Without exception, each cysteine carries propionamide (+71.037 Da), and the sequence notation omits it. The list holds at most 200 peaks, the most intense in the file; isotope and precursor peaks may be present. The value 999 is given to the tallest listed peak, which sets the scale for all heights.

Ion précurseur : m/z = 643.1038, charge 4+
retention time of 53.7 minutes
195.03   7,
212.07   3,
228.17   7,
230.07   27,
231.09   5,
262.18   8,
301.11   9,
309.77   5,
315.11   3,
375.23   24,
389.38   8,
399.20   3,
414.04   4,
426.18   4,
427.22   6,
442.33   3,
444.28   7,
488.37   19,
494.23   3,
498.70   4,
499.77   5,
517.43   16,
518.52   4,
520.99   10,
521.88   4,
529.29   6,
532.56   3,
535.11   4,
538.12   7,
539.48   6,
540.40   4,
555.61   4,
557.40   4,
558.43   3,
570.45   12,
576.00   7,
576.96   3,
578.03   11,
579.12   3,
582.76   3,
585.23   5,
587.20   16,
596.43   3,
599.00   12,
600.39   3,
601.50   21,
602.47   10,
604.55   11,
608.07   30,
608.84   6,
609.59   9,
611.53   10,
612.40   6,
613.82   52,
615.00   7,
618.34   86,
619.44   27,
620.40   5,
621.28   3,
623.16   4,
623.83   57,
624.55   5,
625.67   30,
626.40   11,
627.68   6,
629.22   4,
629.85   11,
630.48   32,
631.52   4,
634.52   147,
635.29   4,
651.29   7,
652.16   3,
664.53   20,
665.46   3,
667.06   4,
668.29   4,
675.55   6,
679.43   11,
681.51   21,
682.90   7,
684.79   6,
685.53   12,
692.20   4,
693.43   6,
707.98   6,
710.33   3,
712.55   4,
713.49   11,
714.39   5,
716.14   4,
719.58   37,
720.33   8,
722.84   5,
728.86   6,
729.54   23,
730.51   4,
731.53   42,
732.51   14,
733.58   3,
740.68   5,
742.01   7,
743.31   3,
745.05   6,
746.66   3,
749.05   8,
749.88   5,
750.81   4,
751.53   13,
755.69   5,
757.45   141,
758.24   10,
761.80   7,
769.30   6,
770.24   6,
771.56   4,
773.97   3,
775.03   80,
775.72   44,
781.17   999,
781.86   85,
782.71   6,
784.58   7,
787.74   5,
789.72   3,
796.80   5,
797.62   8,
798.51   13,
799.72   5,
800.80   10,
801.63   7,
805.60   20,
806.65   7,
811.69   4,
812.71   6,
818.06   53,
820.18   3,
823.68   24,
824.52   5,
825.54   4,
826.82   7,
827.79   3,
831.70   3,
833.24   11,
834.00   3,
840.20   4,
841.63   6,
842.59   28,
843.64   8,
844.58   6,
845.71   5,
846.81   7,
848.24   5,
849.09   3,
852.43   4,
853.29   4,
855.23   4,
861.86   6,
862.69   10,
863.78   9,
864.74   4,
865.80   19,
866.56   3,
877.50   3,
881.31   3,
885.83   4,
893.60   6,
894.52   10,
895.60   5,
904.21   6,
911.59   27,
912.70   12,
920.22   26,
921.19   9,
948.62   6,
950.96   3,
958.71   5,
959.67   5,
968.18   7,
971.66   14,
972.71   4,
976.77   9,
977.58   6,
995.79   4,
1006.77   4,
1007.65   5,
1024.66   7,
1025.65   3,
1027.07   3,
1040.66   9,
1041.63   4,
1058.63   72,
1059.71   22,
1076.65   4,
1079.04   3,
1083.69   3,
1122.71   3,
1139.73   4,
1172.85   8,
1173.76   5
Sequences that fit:
1. TQAIDAAGIKDKAQAENLLTQTLR 90%
Elemental formula: C109H189N33O38; Precursor error: -0.4 ppm; Intensity explained: 42%; Cleavages seen: 5 of 23; Neutral mass: 2568.386 Da; Residues whose order the peaks leave open: T1-Q2, D5-L18, T20-R24
Peaks accounted for: b(2) (230.07); y(5) (618.34); y(5) M+1 (619.44); y(20)^3 (719.58); y(6) (731.53); y(6) M+1 (732.51); y(21)^3 (757.45); y(22)^3 (781.17); b(18)^2 (920.22)

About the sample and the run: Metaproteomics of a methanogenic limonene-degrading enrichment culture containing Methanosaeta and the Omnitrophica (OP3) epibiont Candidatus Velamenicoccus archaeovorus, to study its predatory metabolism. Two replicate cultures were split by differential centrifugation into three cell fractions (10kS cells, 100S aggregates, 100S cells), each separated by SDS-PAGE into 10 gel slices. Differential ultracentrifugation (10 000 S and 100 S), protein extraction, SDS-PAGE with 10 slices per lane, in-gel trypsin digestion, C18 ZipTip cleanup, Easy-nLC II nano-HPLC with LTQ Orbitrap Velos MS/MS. Sample conditions: run type: fraction series; organism: Methanosaeta and Candidatus Velamenicoccus archaeovorus (enrichment culture); material: cells; medium: methanogenic medium with limonene as carbon source; extract: 10 000 S pellet (10kS cells); fraction: gel slice 10. The proteins underwent trypsin digestion. The instrument in this experiment was LTQ Orbitrap Velos; ions were fragmented by CID. The fragment scans are low resolution (about ±0.5 m/z).